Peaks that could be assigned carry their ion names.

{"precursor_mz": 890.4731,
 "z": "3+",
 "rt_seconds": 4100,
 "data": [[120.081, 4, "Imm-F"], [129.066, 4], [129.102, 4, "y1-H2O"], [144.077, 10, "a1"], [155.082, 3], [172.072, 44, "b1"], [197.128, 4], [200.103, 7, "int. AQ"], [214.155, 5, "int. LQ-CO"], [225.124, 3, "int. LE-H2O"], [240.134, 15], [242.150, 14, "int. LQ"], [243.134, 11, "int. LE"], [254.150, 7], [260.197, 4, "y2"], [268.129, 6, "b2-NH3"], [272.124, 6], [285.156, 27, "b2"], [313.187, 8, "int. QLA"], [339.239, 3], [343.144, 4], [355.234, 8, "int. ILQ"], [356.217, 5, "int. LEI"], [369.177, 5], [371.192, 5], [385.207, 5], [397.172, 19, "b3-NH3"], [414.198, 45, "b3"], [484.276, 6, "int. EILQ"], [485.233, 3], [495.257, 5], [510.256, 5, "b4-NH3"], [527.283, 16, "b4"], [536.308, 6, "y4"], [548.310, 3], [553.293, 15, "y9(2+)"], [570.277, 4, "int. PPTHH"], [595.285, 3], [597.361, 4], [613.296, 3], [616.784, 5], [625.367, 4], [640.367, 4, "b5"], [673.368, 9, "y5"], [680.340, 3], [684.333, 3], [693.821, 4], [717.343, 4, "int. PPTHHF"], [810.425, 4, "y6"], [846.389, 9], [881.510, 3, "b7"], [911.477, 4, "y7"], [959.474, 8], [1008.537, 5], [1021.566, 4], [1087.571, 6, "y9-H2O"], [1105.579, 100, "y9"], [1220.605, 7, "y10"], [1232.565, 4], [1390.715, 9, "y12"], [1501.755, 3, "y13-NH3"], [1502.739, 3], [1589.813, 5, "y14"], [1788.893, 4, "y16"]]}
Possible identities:
* (carb)-QLEILQLAQAQGLDPPTHHFELK (prob. 99%)
Calculated monoisotopic mass: 2668.3973 Da | Mass error: +0.1 ppm | From protein: Coiled-coil and C2 domain-containing protein 1B (CC2D1B, Q5T0F9) | Organism: Homo sapiens

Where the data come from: Taxonomy: Homo sapiens. Sample conditions: clinical group: histologically normal; time: adult; material: CD4+ T cells; extract: basic reversed-phase peptide fractionation; method: basic reversed-phase fractionation, LTQ Orbitrap Elite; fraction: 13. Digested with trypsin. Fragment ions were generated by HCD.